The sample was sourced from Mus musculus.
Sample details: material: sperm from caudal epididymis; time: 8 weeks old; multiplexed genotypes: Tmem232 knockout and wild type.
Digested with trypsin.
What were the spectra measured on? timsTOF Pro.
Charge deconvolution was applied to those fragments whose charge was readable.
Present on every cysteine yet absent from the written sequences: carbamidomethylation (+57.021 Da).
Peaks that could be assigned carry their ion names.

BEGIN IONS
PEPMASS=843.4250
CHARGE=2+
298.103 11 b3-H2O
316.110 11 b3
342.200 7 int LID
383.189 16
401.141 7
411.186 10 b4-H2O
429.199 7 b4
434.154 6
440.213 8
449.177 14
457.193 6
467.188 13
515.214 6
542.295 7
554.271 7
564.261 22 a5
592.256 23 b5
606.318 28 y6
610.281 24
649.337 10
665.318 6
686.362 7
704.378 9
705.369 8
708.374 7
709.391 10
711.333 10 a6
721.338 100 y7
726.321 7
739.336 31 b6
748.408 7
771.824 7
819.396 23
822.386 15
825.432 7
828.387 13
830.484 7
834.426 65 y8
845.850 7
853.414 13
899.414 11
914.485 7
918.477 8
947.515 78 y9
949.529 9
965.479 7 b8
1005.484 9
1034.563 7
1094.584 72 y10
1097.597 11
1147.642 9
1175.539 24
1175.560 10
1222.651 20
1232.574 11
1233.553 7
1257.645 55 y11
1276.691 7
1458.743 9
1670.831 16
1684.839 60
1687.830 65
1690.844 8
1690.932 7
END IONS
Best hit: EADIYFLIDGSSSIR [confident]
Modifications: none; Mass error: +2.7 ppm; Matched intensity: 47%; Protein match: Collagen alpha-5(VI) chain (Col6a5, A6H584); Location: 472-486; Organism: Mus musculus